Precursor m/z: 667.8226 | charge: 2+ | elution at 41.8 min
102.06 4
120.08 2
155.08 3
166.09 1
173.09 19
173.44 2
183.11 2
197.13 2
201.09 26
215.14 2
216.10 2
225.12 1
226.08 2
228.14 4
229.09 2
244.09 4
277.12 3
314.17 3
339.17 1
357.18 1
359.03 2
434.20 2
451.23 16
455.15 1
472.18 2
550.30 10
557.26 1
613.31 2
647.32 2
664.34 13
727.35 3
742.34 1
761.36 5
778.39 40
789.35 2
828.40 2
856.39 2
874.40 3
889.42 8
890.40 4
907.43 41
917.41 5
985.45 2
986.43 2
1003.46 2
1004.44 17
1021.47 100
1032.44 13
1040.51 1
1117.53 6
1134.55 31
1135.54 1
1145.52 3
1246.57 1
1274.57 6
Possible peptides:
1. AEINENNVREF | confident
Mods: none
Calculated monoisotopic mass: 1333.6262 Da
Mass error: +3.3 ppm
Share of listed intensity explained: 86%
Backbone bonds with an ion: 9 of 10
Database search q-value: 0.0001
Protein's organism: Homo sapiens
Order taken from the database: A1-E2
Assignments:
y1	166.09
y3	451.23
y4	550.30
y5	664.34
y6	778.39
y7	907.43
y8	1021.47
y9	1134.55
b2	201.09
b3	314.17
b5	557.26
b9	1040.51
y2-H2O	277.12
y3-NH3	434.20
y5-NH3	647.32
y6-NH3	761.36
y7-H2O	889.42
y7-NH3	890.40
y8-H2O	1003.46
y8-NH3	1004.44
y9-NH3	1117.53
y10-NH3	1246.57
a2	173.09
int. NE-CO	216.10
int. NE-H2O	226.08
int. IN	228.14
int. NN	229.09
int. NE	244.09
int. EIN-H2O	339.17
int. EIN	357.18
int. NENN	472.18
imm(E)	102.06
imm(F)	120.08

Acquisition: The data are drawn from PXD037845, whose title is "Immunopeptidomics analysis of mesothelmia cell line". In terms of species, the sample is from Homo sapiens. The peptides were analyzed without enzymatic digestion. Mass spectrometer used: Orbitrap Fusion.